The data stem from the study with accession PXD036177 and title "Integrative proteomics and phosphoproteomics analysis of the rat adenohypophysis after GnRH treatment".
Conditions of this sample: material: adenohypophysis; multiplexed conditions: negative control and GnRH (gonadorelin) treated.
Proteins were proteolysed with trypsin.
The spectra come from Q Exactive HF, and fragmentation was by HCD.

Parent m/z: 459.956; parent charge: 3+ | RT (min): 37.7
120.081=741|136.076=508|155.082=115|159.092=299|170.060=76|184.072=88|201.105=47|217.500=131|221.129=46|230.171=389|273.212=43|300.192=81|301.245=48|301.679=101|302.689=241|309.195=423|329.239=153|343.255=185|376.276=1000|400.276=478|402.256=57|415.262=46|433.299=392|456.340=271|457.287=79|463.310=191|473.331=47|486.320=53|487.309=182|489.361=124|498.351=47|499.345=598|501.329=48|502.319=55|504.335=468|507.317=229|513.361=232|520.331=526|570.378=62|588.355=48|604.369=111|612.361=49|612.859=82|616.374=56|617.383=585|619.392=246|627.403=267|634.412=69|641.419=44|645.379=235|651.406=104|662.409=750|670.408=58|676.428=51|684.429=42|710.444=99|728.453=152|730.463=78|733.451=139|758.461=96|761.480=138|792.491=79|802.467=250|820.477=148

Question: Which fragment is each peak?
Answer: 376.276 = y1; 463.310 = y2; 520.331 = y3; 617.383 = y4; 309.195 = y4(2+); 329.239 = b1; 400.276 = b2; 499.345 = b3; 662.409 = b4; 761.480 = b5; 502.319 = y3-H2O; 300.192 = y4-H2O(2+); 301.245 = a1; 634.412 = a4; 155.082 = PG internal; 136.076 = immonium Y; 230.171 = tag ion

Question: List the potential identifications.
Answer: (tmt)-VAVYVPGSK(tmt)
Certainty: confident

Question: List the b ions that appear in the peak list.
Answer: b1, b2, b3, b4 and b5.

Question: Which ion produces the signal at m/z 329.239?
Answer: m/z 329.239 represents b1, namely the first residue (V), charge 1+.

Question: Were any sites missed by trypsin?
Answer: Count: 0.